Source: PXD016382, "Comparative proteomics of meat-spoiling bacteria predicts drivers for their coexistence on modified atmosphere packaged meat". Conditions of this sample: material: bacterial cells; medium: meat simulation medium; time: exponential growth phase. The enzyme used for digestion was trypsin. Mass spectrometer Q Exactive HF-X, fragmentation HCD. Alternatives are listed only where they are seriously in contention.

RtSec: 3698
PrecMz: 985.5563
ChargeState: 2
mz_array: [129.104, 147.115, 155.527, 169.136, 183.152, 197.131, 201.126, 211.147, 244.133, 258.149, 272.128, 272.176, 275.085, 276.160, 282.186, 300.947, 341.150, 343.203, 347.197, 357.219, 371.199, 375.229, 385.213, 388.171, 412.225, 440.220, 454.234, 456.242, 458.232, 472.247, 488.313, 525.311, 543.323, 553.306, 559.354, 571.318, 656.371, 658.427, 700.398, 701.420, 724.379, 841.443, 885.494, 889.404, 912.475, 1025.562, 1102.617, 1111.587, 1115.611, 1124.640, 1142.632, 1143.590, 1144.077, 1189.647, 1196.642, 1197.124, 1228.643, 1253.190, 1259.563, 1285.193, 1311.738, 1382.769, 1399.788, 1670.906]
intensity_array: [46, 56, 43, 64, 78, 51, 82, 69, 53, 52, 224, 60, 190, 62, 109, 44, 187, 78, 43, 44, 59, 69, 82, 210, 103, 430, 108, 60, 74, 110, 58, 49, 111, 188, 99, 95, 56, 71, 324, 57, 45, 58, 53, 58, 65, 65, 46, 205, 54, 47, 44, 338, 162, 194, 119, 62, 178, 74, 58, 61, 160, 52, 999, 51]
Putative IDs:
#1 ISVN(deam)GVPISDESIVALVEK (prob. 0.98)
Modified residues: deamidation on N4
Chemical formula: C87H148N20O31
Calculated monoisotopic mass: 1969.0619 Da
Error: +18.3 ppm
Explained intensity: 46%
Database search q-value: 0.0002
Annotated peaks: 1399.788 (y13+); 700.398 (y13++); 272.128 (int VN(deam)G); 1189.647 (y11+); 553.306 (b6-H2O+); 543.323 (a6+); 472.247 (b5+); 282.186 (b3-H2O+); 454.234 (b5-H2O+); 559.354 (y5+); 571.318 (b6+); 201.126 (b2+); 658.427 (y6+); 375.229 (y3+); 276.160 (y2+); 371.199 (int VN(deam)GV); 488.313 (y4+); 147.115 (y1+); 885.494 (y17++); 258.149 (y2-H2O+); 1382.769 (y13-NH3+); 1670.906 (y16+); 129.104 (y1-H2O+); 1102.617 (y10+); 357.219 (y3-H2O+)